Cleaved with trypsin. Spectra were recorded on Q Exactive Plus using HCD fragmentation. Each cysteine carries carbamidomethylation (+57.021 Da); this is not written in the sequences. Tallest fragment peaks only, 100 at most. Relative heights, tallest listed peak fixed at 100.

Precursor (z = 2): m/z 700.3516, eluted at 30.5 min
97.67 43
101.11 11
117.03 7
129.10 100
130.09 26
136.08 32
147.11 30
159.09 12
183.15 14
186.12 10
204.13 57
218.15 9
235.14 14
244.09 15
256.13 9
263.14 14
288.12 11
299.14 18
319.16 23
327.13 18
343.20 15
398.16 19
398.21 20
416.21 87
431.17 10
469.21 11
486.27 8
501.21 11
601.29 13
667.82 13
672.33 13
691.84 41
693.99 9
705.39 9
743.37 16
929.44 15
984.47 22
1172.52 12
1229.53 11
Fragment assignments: a(1) 101.11; y(1)-H2O 129.10; y(1)-NH3 130.09; y(1) 147.11; W immonium 159.09; y(2)-H2O 186.12; y(2) 204.13; int DQ 244.09; y(3) 319.16; b(3) 343.20; int ANPD 398.16; y(4)-H2O 398.21; y(4) 416.21; int DQWA 501.21; y(6) 601.29; y(7) 672.33; precursor-NH3 2+ 691.84; y(8) 743.37; y(9) 929.44; b(9) 984.47; y(11) 1172.52
Rank 1: KVDQWAAANPDGK
Confidence: 0.99
Formula: C61H94N18O20; Calculated mass: 1398.6892 Da; Precursor error: -0.4 ppm; Share of listed intensity explained: 69%; Bonds covered: 10 of 12; Observed mass: 1398.689 Da